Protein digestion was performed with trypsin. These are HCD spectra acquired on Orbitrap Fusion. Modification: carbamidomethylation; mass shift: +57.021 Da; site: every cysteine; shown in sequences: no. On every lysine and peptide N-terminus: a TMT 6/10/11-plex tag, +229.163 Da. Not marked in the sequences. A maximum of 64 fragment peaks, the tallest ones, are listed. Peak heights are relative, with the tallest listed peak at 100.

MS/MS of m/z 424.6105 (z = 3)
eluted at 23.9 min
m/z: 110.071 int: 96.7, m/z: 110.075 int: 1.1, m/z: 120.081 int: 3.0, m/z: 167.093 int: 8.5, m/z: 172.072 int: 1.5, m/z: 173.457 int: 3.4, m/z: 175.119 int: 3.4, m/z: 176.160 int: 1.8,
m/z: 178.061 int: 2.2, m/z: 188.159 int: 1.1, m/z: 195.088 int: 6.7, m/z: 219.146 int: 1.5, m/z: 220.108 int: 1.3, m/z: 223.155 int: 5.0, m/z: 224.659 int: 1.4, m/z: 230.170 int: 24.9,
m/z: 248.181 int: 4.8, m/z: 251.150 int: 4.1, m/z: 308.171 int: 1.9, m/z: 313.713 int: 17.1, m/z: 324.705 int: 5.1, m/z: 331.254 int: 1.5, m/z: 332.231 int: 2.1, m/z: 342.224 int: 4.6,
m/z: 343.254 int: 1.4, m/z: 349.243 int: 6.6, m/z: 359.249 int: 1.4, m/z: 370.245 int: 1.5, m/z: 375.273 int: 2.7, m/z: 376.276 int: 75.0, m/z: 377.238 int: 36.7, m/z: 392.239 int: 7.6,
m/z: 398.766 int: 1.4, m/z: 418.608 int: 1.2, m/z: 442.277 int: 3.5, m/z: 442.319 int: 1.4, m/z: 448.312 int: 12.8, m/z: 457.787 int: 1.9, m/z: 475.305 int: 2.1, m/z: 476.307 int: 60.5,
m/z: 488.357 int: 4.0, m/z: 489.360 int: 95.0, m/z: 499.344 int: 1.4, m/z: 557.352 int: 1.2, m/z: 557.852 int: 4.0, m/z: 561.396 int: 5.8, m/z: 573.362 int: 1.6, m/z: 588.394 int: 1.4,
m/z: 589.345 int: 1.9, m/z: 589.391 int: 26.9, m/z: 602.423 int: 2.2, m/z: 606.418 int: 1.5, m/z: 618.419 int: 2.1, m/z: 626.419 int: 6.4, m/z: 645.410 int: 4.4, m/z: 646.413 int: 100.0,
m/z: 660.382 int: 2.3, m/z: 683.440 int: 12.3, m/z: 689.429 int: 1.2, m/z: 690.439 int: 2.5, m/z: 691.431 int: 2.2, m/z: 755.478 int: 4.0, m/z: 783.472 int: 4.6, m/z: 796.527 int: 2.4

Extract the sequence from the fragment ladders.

For the precursor at m/z 424.6105 in charge state 3+, the neutral mass is 1270.810 Da.

y ions in order from the C-terminus, measured from water plus a proton (19.018):
y1 376.276: +357.258 = K(+229.16)
y2 489.360: +113.084 = L/I
y3 626.419: +137.059 = H
y4 683.440: +57.021 = G
y5 796.527: +113.087 = L/I
From the final y ion to the full peptide (MH+): 475.29 = a gap, perhaps F + V, after taking off the terminal +229.16

b ladder from the N-terminus, baseline proton = 1.007:
b1 377.238: +376.231 = F with the terminal +229.16
b2 476.307: +99.069 = V
b3 589.391: +113.084 = L/I
b4 646.413: +57.022 = G
b5 783.472: +137.059 = H
Going from the last b ion to the whole peptide (MH+ minus water): 470.33 = a gap, perhaps K(+229.16) + L/I

Sequence matched: FVIGHLK (theoretical mass 1270.817 Da). The ladders do not distinguish L from I.

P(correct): 90%
Fragment assignments: 110.07 -> immonium H; 120.08 -> immonium F; 167.09 -> GH-CO internal; 195.09 -> GH internal; 223.16 -> HL-CO internal; 230.17 -> tag ion; 251.15 -> HL internal; 308.17 -> IGH internal; 313.71 -> y3++; 342.22 -> y4++; 349.24 -> a1; 359.25 -> y1-NH3; 376.28 -> y1; 377.24 -> b1; 392.24 -> b5++; 398.77 -> y5++; 418.61 -> p-H2O+++; 448.31 -> a2; 476.31 -> b2; 489.36 -> y2; 561.40 -> a3; 589.39 -> b3; 618.42 -> a4; 626.42 -> y3; 646.41 -> b4; 683.44 -> y4; 755.48 -> a5; 783.47 -> b5; 796.53 -> y5